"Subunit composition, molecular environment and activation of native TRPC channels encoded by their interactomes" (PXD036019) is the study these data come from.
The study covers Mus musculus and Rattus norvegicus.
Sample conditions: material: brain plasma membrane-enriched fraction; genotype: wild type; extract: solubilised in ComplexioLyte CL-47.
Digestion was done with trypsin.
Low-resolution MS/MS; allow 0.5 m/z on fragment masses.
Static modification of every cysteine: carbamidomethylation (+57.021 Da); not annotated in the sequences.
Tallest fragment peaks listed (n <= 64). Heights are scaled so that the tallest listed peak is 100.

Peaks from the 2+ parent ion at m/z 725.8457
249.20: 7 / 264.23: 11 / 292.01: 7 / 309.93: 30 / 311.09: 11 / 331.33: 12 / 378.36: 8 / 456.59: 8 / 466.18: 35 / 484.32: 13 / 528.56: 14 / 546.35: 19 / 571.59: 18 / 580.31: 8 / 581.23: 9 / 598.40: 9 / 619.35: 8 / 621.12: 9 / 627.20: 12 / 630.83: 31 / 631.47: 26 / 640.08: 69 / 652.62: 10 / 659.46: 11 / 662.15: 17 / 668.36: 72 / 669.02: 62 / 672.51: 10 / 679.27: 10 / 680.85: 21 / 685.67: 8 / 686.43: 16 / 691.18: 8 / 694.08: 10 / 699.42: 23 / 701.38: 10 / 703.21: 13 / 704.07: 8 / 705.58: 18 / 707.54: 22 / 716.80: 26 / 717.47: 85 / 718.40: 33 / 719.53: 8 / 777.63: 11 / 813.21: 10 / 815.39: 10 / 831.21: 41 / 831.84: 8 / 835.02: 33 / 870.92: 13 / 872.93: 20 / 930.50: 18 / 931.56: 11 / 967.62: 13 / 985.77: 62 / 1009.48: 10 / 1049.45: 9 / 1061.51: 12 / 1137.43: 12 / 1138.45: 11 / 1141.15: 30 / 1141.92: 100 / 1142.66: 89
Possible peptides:
1. DGHPNVLHDYQR, 0.99
Elemental formula: C62H91N21O20
Explained intensity: 23%
Bonds covered: 7 of 11
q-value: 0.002
Stretches of unproven order: P4-N5, L7-H8, Y10-R12
What each peak is: 466.18: y3 | 581.23: y4 | 831.21: y6 | 930.50: y7 | 640.08: y10++ | 668.36: y11++ | 309.93: b3 | 701.38: y5-NH3 | 292.01: b3-H2O | 716.80: p-H2O++ | 931.56: y7 isotope